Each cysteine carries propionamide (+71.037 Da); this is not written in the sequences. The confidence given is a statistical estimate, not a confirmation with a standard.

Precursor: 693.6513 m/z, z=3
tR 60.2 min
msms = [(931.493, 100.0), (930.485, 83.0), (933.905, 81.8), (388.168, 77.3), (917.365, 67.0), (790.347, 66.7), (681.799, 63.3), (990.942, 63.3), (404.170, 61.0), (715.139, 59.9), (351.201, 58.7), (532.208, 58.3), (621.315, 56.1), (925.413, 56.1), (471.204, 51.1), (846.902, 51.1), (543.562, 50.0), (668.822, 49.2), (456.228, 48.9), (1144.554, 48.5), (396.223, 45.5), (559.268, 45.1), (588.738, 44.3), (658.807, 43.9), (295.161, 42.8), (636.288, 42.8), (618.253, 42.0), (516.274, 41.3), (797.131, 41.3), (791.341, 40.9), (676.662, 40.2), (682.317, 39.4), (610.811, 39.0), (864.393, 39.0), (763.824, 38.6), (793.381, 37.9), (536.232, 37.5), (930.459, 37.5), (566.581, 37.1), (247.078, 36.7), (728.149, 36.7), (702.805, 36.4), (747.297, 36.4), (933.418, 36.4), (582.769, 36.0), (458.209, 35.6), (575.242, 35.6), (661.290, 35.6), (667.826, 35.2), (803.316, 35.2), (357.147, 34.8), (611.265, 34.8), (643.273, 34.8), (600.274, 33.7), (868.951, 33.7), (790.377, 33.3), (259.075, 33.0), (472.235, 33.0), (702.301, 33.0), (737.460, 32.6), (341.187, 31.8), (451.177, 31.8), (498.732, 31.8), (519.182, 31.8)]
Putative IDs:
  VNCLDEN(+0.98)GMTPLMHAAYK - 55%
  something else - 45%
Precursor neutral mass: 2077.932 Da
Peak assignments: [(295.161, "y5++"), (930.485, "y8"), (516.274, "y9++"), (667.826, "y12++"), (933.418, "y16++"), (388.168, "b3"), (917.365, "b8"), (1144.554, "y10-H2O"), (658.807, "y12-H2O++")]

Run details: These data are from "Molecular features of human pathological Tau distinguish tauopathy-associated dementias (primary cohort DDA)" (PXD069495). The sample under study is from Homo sapiens. Sample conditions: material: cerebral cortex; clinical group: chronic traumatic encephalopathy; extract: sarkosyl-insoluble fraction. Enzyme used for proteolysis: trypsin. The instrument in this experiment was timsTOF Pro.